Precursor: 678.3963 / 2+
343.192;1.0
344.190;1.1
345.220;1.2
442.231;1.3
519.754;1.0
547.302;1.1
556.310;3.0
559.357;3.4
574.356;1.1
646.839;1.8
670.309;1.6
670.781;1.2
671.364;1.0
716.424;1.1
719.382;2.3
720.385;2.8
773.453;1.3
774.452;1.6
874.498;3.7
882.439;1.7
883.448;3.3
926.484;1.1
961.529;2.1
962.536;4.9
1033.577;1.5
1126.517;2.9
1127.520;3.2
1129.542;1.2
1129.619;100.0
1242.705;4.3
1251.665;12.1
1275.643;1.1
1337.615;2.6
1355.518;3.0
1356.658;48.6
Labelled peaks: {"y5": 574.356, "y7 +AA": 716.424, "y8 +G": 773.453, "y9 +T": 874.498, "y10 +S": 961.529, "y12 +PA": 1129.619, "y13 +I": 1242.705, "y12-H2O²⁺": 556.310}
Leading candidate: IIPASTGAAKAVGK(lac) (50%); IIPASTGAAK(lac)AVGK (40%)
The doubt is over which residue is modified.

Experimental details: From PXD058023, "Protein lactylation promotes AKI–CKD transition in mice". Origin (species): Mus musculus. Sample conditions: material: kidney. The proteins underwent trypsin digestion. Spectra were acquired on timsTOF Pro. Charge deconvolution was applied to those fragments whose charge was readable.